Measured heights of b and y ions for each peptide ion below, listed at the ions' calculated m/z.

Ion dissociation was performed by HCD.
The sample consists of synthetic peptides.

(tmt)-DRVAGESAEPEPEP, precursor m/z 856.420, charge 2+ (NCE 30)
116.071	10	y1
245.113	2	y2
342.166	53	y3
345.197	6	b1
471.209	1	y4
501.298	2	b2
508.272	2	b8²⁺
568.261	16	y5
572.793	25	b9²⁺
600.367	1	b3
621.320	11	b10²⁺
671.404	3	b4
685.841	62	b11²⁺
734.367	13	b12²⁺
798.889	100	b13²⁺
944.500	2	b7
1015.537	4	b8
1144.580	41	b9
1241.632	2	b10
1367.644	1	y13
1370.675	43	b11
1596.770	3	b13

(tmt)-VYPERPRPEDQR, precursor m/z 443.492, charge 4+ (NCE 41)
175.119	20	y1
303.178	100	y2
322.654	2	y5²⁺
329.239	64	b1
376.556	1	b7³⁺
418.204	6	y3
427.222	3	y10³⁺
437.753	6	b5²⁺
449.230	8	y7²⁺
451.921	5	b9³⁺
481.576	2	y11³⁺
486.279	2	b6²⁺
490.263	10	b10³⁺
492.302	42	b2
527.281	2	y8²⁺
532.949	1	b11³⁺
547.247	5	y4
640.329	2	y10²⁺
644.300	14	y5
718.397	4	b4
721.860	1	y11²⁺

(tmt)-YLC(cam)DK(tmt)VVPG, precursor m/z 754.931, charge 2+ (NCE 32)
173.092	8	y2
272.160	2	y3
393.234	8	b1
506.318	4	b2
569.820	21	b5²⁺
619.354	63	b6²⁺
666.348	2	b3
668.889	100	b7²⁺
728.487	8	y5
781.375	19	b4
843.514	1	y6
1003.544	2	y7
1116.628	3	y8
1138.633	2	b5
1237.702	3	b6
1336.770	3	b7

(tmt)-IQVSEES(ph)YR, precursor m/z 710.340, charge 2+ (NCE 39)
175.119	90	y1
338.182	46	y2
343.254	81	b1
471.313	100	b2
570.381	46	b3
657.413	37	b4
786.456	39	b5
915.498	8	b6

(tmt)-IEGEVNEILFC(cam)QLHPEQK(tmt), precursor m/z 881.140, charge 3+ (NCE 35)
343.254	6	b1
365.718	5	y4²⁺
376.276	10	y1
434.248	7	y5²⁺
472.297	6	b2
504.334	14	y2
529.318	2	b3
633.377	10	y3
634.835	2	y8²⁺
658.361	13	b4
708.369	2	y9²⁺
730.430	100	y4
757.429	15	b5
764.911	2	y10²⁺
867.489	14	y5
871.472	12	b6
942.996	2	y13²⁺
956.495	3	b14²⁺
980.573	5	y6
1000.515	42	b7
1069.543	1	b16²⁺
1108.631	2	y7
1113.599	28	b8
1226.683	21	b9
1268.662	4	y8
1373.751	9	b10
1415.730	4	y9
1528.814	2	y10
1533.782	3	b11
1661.841	5	b12
1774.925	4	b13

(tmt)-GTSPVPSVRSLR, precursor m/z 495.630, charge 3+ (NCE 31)
175.119	35	y1
315.706	5	y5²⁺
375.235	5	y3
407.748	35	y7²⁺
475.271	100	b3
505.809	10	y9²⁺
549.325	5	y10²⁺
555.827	10	b9²⁺
599.343	10	b10²⁺
599.849	10	y11²⁺
655.885	30	b11²⁺
671.393	50	b5
814.489	25	y7